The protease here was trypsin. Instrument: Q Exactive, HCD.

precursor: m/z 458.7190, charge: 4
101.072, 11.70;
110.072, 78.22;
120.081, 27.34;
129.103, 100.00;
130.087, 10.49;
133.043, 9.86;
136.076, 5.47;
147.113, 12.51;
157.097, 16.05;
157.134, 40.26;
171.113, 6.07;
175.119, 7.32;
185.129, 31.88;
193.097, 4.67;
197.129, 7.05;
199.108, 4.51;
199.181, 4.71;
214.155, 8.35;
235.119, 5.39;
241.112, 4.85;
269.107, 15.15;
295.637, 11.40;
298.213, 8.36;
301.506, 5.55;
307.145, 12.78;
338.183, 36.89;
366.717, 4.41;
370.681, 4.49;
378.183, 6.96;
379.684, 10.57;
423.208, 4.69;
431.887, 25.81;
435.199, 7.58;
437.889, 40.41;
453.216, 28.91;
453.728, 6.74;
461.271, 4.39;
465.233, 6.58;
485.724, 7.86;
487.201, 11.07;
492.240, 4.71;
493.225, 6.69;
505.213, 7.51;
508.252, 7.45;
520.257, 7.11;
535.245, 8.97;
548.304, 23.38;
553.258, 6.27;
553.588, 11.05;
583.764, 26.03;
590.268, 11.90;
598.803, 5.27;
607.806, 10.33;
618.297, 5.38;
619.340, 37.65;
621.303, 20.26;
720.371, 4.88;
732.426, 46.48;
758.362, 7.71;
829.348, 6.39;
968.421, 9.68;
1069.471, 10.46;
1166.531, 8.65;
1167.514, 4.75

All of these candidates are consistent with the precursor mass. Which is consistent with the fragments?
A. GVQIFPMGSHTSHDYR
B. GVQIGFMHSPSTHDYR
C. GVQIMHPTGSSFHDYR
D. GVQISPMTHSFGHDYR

C
b and y ions matched to peaks: 7 for A, 7 for B, 13 for C and 7 for D.

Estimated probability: 0.99
Explained peaks:
101.072	Imm-Q
110.072	Imm-H
120.081	Imm-F
129.103	a2
136.076	Imm-Y
157.097	b2
171.113	internal-PT-CO
175.119	y1
199.108	internal-PT
235.119	internal-HP
241.112	internal-MH-CO
269.107	internal-MH
295.637	y4++
338.183	y2
435.199	y11+++
453.216	y3
535.245	y9++
553.258	b15+++
553.588	b15+++ iso1
583.764	y10++
590.268	y4
968.421	y8
1069.471	y9
1166.531	y10